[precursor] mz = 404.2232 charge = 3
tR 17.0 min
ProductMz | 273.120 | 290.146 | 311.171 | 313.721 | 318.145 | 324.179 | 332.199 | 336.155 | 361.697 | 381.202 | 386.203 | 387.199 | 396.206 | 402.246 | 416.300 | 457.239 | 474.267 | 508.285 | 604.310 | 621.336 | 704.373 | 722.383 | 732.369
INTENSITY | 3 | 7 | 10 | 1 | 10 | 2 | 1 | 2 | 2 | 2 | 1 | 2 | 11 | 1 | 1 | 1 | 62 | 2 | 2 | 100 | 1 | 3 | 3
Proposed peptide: TYRTVTSQVR (90%)
Calculated monoisotopic mass: 1209.6466 Da
Error: +1.0 ppm
Intensity explained: 56%
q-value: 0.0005
Peaks accounted for: 402.25 = y3, 621.34 = b5, 311.17 = b5++, 722.38 = b6, 361.70 = b6++, 604.31 = b5-NH3, 704.37 = b6-H2O, 396.21 = b7-H2O++

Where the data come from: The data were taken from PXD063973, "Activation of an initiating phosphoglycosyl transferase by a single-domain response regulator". Taxon: Myxococcus xanthus DK 1622. Sample details: strain: DK1622 background; material: cells. The digestion used trypsin. Fragmentation by HCD; spectra measured on Orbitrap Exploris 480.